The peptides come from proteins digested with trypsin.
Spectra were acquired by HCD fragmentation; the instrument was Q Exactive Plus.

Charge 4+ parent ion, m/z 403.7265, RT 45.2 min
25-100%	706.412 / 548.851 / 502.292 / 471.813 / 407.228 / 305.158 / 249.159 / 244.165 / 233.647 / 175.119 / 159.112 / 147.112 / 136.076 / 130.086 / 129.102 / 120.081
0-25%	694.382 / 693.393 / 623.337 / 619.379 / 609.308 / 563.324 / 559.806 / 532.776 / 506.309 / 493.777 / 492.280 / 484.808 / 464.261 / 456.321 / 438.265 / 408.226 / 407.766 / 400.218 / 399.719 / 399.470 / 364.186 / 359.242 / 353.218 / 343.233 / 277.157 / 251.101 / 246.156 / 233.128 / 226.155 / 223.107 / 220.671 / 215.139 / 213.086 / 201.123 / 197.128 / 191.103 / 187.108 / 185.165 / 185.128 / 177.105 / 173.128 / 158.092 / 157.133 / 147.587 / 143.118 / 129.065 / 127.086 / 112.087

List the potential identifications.
HRSIDQNVRFLAR (99%)

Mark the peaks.
175.119 -> y1+ | 246.156 -> y2+ | 359.242 -> y3+ | 506.309 -> y4+ | 438.265 -> y7++ | 502.292 -> y8++ | 559.806 -> y9++ | 492.280 -> y12+++ | 147.587 -> b2++ | 191.103 -> b3++ | 609.308 -> b5+ | 305.158 -> b5++ | 158.092 -> y1-NH3+ | 493.777 -> y8-NH3++ | 399.470 -> prec-NH3++++ | 112.087 -> imm. R-NH3 | 120.081 -> imm. F | 399.719 -> prec-NH3++++ iso1

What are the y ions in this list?
y1, y2, y3, y4, y7, y8, y9 and y12.